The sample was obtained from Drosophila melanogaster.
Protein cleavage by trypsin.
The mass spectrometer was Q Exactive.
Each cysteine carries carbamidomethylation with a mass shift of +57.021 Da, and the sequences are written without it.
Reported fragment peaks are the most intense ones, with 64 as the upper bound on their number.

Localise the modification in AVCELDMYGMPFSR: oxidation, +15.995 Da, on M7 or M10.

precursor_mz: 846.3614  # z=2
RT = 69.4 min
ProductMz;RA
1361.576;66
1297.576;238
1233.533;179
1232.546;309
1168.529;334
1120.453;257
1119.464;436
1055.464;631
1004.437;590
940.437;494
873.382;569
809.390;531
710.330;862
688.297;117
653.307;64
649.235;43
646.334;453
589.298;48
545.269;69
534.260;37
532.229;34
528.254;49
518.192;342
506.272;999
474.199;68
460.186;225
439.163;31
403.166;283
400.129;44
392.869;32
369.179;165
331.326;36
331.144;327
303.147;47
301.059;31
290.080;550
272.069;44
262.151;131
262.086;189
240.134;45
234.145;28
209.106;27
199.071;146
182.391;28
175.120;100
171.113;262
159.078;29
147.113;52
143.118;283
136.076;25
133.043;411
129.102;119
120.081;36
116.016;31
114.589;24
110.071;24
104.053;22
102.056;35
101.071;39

It is on M10, making the peptide AVCELDMYGM[Oxidation]PFSR. A modification at M10 accounts for y5 at 653.307 and y6 at 710.330, whereas one at M7 does not.

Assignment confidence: 99%
Ions assigned: 506.272 [y4], 710.330 [y6], 1055.464 [y9-64], 1004.437 [y8], 290.080 [internal CE], 809.390 [y7-64], 940.437 [y8-64], 646.334 [y6-64], 1119.464 [y9], 133.043 [immonium C(cam)], 518.192 [internal CELD], 331.144 [b3], 1232.546 [y10], 143.118 [a2], 403.166 [internal CEL], 171.113 [b2], 460.186 [b4], 262.086 [internal CE-28], 262.151 [y2], 688.297 [b6], 175.120 [y1], 1361.576 [y11], 653.307 [y5], 303.147 [a3], 272.069 [internal CE-18], 120.081 [immonium F], 102.056 [immonium E], 136.076 [immonium Y], 104.053 [immonium M]